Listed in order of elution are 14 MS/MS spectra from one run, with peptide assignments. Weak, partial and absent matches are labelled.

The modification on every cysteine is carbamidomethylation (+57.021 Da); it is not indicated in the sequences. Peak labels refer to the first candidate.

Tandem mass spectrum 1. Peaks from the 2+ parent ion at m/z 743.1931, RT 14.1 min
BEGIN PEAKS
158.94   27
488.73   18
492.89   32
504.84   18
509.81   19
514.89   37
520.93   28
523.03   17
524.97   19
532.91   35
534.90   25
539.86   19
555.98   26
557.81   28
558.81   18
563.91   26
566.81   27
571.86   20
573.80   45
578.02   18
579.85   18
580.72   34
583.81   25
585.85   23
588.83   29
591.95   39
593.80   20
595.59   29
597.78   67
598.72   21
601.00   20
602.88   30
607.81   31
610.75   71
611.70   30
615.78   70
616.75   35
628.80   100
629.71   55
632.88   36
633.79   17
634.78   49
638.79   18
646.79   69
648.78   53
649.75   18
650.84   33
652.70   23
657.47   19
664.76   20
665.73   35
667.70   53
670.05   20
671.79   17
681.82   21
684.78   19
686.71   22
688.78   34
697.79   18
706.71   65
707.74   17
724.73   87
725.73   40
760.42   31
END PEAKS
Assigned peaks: no assignments
Best hit: none found

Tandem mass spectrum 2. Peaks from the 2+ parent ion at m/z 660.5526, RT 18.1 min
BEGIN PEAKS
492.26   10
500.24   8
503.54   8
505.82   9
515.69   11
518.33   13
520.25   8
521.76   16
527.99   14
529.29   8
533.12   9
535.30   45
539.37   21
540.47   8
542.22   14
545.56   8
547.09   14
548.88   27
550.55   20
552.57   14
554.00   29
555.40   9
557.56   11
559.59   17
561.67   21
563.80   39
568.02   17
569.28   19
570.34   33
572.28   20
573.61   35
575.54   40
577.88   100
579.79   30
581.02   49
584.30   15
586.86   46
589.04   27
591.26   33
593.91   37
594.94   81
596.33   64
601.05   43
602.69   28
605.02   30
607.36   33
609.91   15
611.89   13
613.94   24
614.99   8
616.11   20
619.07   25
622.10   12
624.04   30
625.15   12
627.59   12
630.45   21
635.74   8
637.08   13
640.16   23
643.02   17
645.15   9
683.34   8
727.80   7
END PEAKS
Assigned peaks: no assignments
Best hit: unknown

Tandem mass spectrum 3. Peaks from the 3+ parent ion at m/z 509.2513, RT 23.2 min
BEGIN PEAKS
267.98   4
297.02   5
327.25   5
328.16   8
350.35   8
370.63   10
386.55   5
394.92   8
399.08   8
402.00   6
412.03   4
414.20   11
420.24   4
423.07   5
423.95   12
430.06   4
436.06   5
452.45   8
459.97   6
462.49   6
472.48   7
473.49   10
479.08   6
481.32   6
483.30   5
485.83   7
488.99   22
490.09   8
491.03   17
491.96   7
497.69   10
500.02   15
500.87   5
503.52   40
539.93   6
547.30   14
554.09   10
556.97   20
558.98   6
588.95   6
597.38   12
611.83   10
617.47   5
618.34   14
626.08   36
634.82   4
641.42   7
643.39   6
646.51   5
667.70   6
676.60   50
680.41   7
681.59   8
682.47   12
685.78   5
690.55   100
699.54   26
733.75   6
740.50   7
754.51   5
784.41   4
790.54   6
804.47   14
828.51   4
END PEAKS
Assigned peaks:
mz,ion
414.20,b3 or y7²⁺
420.24,y4
423.95,b6²⁺
503.52,p-H2O³⁺
554.09,b8²⁺
556.97,y9²⁺
597.38,b9²⁺
626.08,b10²⁺
676.60,y11-H2O²⁺
680.41,y6
690.55,b11²⁺
699.54,b5
Best hit: RQEERFPYSGEK (prob. 98%)
Molecular formula: C66H100N20O22

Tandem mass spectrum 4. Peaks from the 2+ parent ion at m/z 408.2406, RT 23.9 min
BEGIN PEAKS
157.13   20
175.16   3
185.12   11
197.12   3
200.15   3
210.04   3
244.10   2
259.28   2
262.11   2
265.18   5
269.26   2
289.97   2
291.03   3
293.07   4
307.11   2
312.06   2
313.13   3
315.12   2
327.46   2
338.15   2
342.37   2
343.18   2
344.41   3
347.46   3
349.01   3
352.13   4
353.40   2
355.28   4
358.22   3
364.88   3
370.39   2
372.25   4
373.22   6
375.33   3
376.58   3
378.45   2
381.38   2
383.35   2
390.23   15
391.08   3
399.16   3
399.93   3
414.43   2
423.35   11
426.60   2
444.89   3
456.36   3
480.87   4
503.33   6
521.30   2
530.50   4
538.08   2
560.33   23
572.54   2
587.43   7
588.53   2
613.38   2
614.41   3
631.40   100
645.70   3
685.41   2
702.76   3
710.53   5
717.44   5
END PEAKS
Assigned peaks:
mz,ion
157.13,a2 or y1-H2O
175.16,y1
185.12,b2
262.11,y2
313.13,b3
390.23,y3
391.08,y3 isotope
503.33,y4
631.40,y5
Best hit: LAQLQSR (prob. 65%) or AIAGIQSR (prob. 25%)
More than one sequence is compatible with the scan.

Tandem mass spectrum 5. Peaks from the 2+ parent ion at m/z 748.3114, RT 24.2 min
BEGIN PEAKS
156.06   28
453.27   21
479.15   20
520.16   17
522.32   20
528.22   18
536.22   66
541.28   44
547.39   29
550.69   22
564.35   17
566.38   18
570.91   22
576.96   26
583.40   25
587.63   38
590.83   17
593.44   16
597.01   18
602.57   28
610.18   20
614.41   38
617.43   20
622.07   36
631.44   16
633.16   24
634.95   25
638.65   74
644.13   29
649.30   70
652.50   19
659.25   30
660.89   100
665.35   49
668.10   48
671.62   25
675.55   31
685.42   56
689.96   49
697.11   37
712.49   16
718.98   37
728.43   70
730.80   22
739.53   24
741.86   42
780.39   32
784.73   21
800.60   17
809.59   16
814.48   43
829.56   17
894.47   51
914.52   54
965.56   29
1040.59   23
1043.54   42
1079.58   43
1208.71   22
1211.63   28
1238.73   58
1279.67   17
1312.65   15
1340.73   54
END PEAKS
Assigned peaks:
mz,ion
479.15,y4
536.22,y5
631.44,y12-H2O²⁺ or y6-H2O
649.30,y6
739.53,p-H2O²⁺
780.39,y7
894.47,y8
965.56,y9
1079.58,y10
1279.67,y12
Best hit: ESAENANMIGCDGK (prob. 99%)
Molecular formula: C57H94N18O25S2

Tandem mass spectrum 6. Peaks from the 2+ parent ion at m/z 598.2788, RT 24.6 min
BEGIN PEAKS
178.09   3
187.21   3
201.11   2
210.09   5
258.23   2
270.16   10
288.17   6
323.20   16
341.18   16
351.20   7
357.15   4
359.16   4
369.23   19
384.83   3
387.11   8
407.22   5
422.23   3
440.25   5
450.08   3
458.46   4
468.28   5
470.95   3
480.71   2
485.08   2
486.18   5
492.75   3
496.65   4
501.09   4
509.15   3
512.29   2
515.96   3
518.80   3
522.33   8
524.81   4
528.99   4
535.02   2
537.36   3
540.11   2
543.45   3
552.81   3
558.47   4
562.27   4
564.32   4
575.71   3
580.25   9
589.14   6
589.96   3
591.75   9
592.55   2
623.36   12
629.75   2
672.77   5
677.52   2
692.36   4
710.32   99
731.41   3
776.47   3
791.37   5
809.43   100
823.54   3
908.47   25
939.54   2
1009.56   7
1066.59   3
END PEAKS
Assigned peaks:
mz,ion
187.21,b2
258.23,y2-H2O
270.16,b3-H2O
288.17,b3
359.16,a4
369.23,b4-H2O
407.22,y3
468.28,b5-H2O
522.33,y4
623.36,y5
692.36,y6-H2O
710.32,y6
791.37,y7-H2O
809.43,y7
908.47,y8
1009.56,y9
1066.59,y10
Best hit: EGTVVSTDMEK (prob. 99%)
Molecular formula: C48H82N12O21S

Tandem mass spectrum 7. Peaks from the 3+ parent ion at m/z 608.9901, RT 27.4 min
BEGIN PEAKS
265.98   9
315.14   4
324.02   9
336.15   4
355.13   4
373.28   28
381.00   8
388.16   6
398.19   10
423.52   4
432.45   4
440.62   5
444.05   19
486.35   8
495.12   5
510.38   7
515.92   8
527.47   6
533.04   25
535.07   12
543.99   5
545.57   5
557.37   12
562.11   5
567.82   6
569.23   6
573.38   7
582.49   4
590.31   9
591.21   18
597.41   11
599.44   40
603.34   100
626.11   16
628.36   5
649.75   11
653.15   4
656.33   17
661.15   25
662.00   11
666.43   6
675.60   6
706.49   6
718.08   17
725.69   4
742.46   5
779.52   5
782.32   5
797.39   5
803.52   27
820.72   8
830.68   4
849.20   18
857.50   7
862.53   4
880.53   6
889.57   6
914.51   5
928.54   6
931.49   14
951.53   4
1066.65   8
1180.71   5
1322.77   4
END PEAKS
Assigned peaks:
mz,ion
373.28,y3
486.35,y4
527.47,b5
557.37,y5
590.31,b11-H2O²⁺
599.44,b11²⁺
603.34,p-H2O³⁺
626.11,b12-H2O²⁺
628.36,y6
649.75,y12²⁺
666.43,b6-NH3
706.49,y13²⁺
718.08,b14-H2O²⁺
742.46,y7
779.52,b7-NH3
820.72,y15²⁺
849.20,y16²⁺
857.50,y8
880.53,b8-NH3
928.54,y9
Best hit: QGNNIRLTADNAALPEK (prob. 99%)
Molecular formula: C76H129N25O27

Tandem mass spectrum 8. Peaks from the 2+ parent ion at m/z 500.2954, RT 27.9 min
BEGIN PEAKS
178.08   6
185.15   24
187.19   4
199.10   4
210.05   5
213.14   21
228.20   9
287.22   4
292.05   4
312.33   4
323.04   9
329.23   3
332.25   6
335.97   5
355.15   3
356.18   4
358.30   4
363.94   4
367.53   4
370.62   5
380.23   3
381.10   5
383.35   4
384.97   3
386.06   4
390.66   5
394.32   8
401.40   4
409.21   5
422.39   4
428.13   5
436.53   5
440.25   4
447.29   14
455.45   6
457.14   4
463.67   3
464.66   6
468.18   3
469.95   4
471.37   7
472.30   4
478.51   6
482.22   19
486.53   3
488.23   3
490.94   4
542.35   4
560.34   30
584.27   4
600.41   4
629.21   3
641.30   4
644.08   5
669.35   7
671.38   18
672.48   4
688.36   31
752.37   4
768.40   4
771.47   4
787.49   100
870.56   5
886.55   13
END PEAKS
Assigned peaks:
mz,ion
185.15,a2
213.14,b2
312.33,b3
332.25,y3
422.39,b4-H2O
440.25,b4
447.29,y4
542.35,y5-H2O
560.34,y5
671.38,y6-NH3
672.48,y6-NH3 isotope
688.36,y6
787.49,y7
886.55,y8
Best hit: LVVQIDNAK (prob. 95%)
Molecular formula: C44H78N12O14

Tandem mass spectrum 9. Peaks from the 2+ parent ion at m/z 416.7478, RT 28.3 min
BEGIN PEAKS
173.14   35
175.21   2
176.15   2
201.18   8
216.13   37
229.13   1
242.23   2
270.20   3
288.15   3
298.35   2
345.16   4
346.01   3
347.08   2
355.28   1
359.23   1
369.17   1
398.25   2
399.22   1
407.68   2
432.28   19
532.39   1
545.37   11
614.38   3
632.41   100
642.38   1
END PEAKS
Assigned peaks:
mz,ion
173.14,a2
175.21,y1
201.18,b2
270.20,b3-H2O
288.15,b3
345.16,y3
432.28,y4
545.37,y5
614.38,y6-H2O
632.41,y6
Best hit: SISISVAR (prob. 90%)
Molecular formula: C35H65N11O12

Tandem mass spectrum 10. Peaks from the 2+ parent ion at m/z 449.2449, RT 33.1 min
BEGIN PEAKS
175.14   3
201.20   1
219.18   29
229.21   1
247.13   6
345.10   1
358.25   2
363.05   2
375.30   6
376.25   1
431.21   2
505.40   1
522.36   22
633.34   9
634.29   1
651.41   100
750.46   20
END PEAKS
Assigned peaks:
mz,ion
175.14,y1
219.18,a2
229.21,b2-H2O
247.13,b2
375.30,y3
522.36,y4
633.34,y5-H2O
651.41,y5
Best hit: VFEFLSR (prob. 85%)
Molecular formula: C43H64N10O11

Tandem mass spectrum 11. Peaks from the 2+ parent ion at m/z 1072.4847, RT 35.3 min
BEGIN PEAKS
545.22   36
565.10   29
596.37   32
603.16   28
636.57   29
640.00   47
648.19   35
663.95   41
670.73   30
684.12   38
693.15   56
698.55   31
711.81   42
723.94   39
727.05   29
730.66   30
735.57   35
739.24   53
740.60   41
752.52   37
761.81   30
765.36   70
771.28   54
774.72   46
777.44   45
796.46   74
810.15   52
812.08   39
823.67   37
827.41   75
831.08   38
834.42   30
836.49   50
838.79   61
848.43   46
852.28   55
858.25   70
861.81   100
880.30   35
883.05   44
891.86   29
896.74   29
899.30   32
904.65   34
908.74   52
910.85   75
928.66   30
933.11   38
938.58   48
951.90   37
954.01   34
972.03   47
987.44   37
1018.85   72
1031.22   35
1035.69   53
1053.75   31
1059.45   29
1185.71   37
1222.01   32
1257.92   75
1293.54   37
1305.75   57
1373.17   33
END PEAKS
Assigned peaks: no assignments
Best hit: no confident match

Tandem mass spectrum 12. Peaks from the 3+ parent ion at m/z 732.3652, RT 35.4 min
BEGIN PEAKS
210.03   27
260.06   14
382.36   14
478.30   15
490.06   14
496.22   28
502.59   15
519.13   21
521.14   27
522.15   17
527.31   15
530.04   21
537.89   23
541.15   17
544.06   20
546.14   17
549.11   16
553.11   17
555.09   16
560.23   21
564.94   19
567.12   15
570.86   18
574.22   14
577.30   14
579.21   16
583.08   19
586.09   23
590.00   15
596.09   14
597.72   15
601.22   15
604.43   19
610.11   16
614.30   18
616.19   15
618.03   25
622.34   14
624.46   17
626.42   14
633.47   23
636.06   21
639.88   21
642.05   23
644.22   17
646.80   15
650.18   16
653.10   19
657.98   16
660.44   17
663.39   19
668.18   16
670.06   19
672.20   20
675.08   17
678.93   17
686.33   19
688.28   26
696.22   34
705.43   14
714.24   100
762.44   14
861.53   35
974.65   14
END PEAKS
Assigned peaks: no assignments
Best hit: none found

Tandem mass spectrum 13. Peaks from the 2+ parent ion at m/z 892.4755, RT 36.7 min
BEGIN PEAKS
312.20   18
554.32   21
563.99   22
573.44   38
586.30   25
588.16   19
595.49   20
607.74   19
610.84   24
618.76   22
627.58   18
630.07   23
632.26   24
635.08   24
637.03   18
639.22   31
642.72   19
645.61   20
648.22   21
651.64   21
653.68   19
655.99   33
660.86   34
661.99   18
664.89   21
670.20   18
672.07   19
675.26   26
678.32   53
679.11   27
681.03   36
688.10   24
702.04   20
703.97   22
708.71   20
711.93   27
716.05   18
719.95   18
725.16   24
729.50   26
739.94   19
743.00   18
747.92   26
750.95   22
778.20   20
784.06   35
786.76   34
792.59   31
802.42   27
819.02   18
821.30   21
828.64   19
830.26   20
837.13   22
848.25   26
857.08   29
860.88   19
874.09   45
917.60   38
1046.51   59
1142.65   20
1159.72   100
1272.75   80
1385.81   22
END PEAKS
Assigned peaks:
mz,ion
573.44,y5
637.03,y11²⁺
792.59,y14²⁺
917.60,y8
1046.51,y9
1142.65,y10-NH3
1159.72,y10
1272.75,y11
1385.81,y12
Best hit: SLPTLIIENDDGIVER (prob. 90%)
Molecular formula: C77H130N20O28

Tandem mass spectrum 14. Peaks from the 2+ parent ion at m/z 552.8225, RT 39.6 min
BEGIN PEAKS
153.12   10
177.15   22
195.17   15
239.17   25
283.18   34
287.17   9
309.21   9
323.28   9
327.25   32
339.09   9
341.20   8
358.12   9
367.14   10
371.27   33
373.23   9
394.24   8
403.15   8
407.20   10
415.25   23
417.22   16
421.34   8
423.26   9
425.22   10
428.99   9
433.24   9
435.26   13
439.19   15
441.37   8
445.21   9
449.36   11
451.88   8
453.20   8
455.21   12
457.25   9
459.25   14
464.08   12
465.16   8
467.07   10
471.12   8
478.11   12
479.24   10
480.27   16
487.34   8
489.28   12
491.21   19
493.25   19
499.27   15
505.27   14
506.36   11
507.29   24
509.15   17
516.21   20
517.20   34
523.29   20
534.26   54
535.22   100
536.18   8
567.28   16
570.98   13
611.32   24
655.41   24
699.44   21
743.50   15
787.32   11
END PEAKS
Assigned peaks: no assignments
Best hit: no peptide assigned

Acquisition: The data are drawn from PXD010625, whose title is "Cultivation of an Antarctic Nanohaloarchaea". Proteolysis was carried out with trypsin. These spectra were measured on Orbitrap Fusion Lumos. Expect fragment mass errors of up to 0.5 m/z.